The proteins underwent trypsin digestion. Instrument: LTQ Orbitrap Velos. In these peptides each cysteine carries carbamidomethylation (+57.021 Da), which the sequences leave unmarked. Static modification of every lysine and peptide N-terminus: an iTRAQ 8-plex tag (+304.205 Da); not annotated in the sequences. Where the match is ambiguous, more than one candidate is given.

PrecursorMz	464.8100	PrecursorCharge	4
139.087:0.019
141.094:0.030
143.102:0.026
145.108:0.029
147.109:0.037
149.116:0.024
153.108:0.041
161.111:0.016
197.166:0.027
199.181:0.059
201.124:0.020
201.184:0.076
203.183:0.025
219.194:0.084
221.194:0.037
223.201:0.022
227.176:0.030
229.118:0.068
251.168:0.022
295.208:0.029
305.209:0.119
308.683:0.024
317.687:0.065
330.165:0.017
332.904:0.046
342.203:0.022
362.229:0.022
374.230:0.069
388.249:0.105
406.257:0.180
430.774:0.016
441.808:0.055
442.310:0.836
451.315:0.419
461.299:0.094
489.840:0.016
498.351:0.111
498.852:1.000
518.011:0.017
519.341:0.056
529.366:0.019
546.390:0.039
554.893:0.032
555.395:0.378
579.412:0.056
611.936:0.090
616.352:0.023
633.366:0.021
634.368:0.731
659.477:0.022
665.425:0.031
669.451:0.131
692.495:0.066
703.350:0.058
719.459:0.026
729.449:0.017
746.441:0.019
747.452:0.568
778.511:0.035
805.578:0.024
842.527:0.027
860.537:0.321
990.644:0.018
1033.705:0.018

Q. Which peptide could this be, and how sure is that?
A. TIDLLLKK - 0.99

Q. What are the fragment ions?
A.
- y_1, 451.315
- y_2(2+), 442.310
- y_2(3+), 295.208
- y_3(2+), 498.852
- y_3(3+), 332.904
- y_4(2+), 555.395
- y_5(2+), 611.936
- y_6(2+), 669.451
- b_1, 406.257
- b_2, 519.341
- b_3, 634.368
- b_4, 747.452
- b_5, 860.537
- b_3-18, 616.352
- b_5-18, 842.527
- a_4, 719.459
- LL-28 internal, 199.181
- ID-28 internal, 201.124
- LL internal, 227.176
- ID internal, 229.118
- IDL internal, 342.203
- LK internal, 546.390
- LLK internal, 659.477
- tag ion, 305.209

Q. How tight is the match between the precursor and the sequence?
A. Calculation gives m/z 464.8141, hence an error of -8.9 ppm.

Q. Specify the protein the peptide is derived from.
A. Regulatory proteasome non-atpase subunit 5 (RPN5, B7FQA9), residues 316 to 323.